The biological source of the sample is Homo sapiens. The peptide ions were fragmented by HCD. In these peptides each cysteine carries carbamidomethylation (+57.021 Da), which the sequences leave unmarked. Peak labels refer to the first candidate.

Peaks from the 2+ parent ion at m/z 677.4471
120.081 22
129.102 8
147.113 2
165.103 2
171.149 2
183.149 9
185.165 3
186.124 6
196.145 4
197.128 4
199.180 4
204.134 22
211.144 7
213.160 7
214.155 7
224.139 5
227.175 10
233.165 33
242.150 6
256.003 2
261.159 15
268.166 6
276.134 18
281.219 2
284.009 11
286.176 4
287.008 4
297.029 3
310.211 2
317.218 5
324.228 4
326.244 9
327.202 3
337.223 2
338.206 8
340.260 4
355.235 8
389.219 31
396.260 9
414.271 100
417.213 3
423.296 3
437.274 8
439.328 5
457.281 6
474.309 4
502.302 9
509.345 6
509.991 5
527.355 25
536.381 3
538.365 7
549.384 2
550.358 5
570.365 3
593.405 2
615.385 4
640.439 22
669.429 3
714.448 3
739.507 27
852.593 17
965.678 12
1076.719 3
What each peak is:
y1 +K	147.113
y2 +G	204.134
y3 +L	317.218
y4 +P	414.271
y5 +L	527.355
y6 +L	640.439
y7 +V	739.507
y8 +L	852.593
y9 +L	965.678
b2 +LF	261.159
b3 +Q	389.219
b4 +L	502.302
b5 +L	615.385
b6 +V	714.448
y1-H2O	129.102
y2-H2O	186.124
y4-H2O	396.260
a2	233.165
a4	474.309
LP-CO internal	183.149
LV-CO internal	185.165
LL-CO internal	199.180
LP internal	211.144
LV internal	213.160
QL-CO internal	214.155
LL internal	227.175
QL internal	242.150
PLG internal	268.166
FQ internal	276.134
LLP internal	324.228
LLV internal	326.244
QLL internal	355.235
VLLP internal	423.296
LLVL internal	439.328
immonium F	120.081
Top hit: LFQLLVLLPLGK
Certainty: confident, 99%
Not ruled out: none
Modified residues: none; Chemical formula: C68H116N14O14; Mass error: +0.1 ppm; Matched intensity: 81%; Bonds covered: 10 of 11; Protein match: Cerberus (CER1, O95813); Species: Homo sapiens; Precursor neutral mass: 1352.880 Da